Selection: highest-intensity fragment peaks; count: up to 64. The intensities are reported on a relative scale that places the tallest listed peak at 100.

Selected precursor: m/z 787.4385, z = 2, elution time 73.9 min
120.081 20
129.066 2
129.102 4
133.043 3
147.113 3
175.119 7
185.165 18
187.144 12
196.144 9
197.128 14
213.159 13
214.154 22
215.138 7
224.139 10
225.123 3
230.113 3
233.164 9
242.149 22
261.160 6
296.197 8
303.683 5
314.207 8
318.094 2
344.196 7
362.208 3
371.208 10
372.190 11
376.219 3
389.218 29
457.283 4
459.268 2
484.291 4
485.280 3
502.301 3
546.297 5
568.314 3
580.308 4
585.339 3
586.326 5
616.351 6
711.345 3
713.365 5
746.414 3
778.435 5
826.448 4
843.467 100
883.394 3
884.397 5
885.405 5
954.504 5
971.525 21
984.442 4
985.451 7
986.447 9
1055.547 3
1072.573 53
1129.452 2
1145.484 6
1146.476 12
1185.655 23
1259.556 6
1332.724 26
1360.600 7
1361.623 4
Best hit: QLFITQPSLSNAVR
Conf.: almost certain, 99%
Competing matches: none in contention
PTMs: none
Elemental formula: C70H116N20O21
Share of listed intensity explained: 72%
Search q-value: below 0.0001
From protein: LysR family transcriptional regulator (IGS65_002195, A0AAX1K3G5)
Location: 24-37
Precursor neutral mass: 1572.862 Da
Stretches of unproven order: Q1-L2, S8-L9, N11-V13
Annotation:
F immonium	120.08
y1	175.12
int(IT-CO)	187.14
int(IT-H2O)	197.13
a2	214.15
int(IT)	215.14
b2-H2O	224.14
b2-NH3	225.12
int(TQ)	230.11
int(LF-CO)	233.16
b2	242.15
int(LF)	261.16
int(FIT-H2O)	344.20
int(FIT)	362.21
b3-H2O	371.21
b3-NH3	372.19
b3	389.22
y4	459.27
b4-H2O	484.29
b4-NH3	485.28
b4	502.30
y5	546.30
b5-H2O	585.34
b5-NH3	586.33
y7	746.41
p-H2O²⁺	778.44
y8-NH3	826.45
y8	843.47
y9-NH3	954.50
y9	971.53
y10-NH3	1055.55
y10	1072.57
y11	1185.66
y12	1332.72
Likely also present: VITLC[Carbamidomethyl]TGDMGFSAAK [z=2] - y1 147.11, b2 213.16, b3 314.21, y4 376.22, y6 580.31, y7 711.35, y9 883.39, y10 984.44

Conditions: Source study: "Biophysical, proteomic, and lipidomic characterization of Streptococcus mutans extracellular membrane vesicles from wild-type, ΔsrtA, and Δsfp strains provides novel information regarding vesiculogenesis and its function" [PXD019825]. Sample organism: Streptococcus mutans serotype C. The sample: material: cytoplasmic membrane; medium: Terleckyj defined medium; genotype: wild type. The enzyme used for digestion was trypsin. MS instrument: Q Exactive HF.